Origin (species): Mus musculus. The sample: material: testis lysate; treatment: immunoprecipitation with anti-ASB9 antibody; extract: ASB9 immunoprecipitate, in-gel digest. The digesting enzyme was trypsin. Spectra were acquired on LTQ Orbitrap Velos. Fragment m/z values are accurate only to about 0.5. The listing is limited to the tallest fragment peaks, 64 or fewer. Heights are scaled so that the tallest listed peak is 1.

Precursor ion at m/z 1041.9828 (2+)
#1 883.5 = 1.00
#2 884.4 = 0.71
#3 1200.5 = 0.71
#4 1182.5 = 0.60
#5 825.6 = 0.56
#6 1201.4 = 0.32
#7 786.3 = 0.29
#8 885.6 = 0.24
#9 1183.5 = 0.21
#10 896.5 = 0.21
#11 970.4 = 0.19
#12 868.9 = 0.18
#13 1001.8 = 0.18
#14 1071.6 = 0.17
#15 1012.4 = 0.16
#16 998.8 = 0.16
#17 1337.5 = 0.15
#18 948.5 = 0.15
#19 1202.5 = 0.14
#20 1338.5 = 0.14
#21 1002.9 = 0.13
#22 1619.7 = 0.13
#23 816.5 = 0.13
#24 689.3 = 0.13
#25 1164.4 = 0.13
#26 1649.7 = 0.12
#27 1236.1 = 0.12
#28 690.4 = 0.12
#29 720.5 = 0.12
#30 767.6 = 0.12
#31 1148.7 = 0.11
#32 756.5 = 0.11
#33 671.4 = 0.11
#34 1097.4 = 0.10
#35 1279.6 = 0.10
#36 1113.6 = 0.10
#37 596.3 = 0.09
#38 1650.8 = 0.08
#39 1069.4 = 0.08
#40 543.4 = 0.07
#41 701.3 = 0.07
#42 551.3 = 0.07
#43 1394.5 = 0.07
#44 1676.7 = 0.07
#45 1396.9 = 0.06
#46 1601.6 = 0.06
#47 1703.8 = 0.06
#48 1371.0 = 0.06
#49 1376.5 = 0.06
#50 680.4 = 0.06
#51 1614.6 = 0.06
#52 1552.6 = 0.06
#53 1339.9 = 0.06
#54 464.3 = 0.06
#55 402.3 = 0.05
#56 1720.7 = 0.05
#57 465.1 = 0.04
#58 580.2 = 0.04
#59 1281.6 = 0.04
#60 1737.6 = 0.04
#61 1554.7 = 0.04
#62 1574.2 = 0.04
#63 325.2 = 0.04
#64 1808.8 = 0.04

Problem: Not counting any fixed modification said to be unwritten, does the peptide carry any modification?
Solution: The answer is no.

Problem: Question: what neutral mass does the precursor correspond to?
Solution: Neutral mass: 2081.951 Da; formula: (m/z − 1.00728) × 2.

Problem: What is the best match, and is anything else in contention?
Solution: TSSASPSQHETSPPPQTSEK
Chance of being right: 99%

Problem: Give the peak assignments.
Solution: 464.3 [y4]; 689.3 [y6]; 786.3 [y7]; 883.5 [y8]; 970.4 [y9]; 1071.6 [y10]; 1337.5 [y12]; 1552.6 [y14]; 1649.7 [y15]; 825.6 [y15 2+]; 868.9 [y16 2+]; 1012.4 [b10]; 1394.5 [b14]; 1619.7 [b16]; 1720.7 [b17]; 816.5 [y15-H2O 2+]; 1182.5 [b12-H2O]; 1279.6 [b13-H2O]; 1376.5 [b14-H2O]; 1601.6 [b16-H2O]; 1703.8 [b17-NH3]; 1200.5 [y11 or b12]; 884.4 [y8 isotope]; 1338.5 [y12 isotope]; 1650.8 [y15 isotope]

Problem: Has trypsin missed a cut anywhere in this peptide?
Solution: Missed sites: 0.

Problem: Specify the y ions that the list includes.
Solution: y4, y6, y7, y8, y9, y10, y12, y14, y15 and y16.